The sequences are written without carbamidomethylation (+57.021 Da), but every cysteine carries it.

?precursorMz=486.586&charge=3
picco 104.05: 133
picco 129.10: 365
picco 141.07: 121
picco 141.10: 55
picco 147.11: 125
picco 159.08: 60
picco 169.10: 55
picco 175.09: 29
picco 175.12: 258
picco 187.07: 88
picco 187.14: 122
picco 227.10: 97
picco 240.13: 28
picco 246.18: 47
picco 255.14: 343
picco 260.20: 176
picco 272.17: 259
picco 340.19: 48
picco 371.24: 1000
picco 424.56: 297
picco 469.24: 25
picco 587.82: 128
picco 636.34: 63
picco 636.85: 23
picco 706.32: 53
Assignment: ADPAAVKVSDEEVK
Match probability: 90%
Modifications: none
Theoretical neutral mass: 1456.7409 Da
Share of listed intensity explained: 31%
Bonds covered: 5 of 13
Protein match: Periplasmic chaperone PpiD (PP_2304, Q88KI6)
Location: 198-211
Neutral mass: 1456.736 Da
Stretches of unproven order: A1-D2, A4-V8, S9-E12
Fragment annotation:
| m/z | ion |
|---|---|
| 129.10 | y1-18 |
| 424.56 | y12(3+) |
| 587.82 | y11(2+) |
| 147.11 | y1 |
| 187.07 | b2 |
| 636.34 | y12(2+) |
| 159.08 | a2 |
| 706.32 | y6 |
| 246.18 | y2 |
| 469.24 | b10-17(2+) |

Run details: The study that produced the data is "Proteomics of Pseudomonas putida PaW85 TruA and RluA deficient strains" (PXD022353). Sample from Pseudomonas putida KT2440. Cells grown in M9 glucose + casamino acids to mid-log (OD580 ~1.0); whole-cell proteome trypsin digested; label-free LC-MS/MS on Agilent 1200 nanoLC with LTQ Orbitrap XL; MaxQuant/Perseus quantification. Recorded for this sample: strain: PaW85 (KT2440 isogenic); material: whole cells; genotype: wild type; medium: M9 glucose + casamino acids; time: mid-log phase. The proteins underwent trypsin digestion. Spectra were acquired on LTQ Orbitrap XL.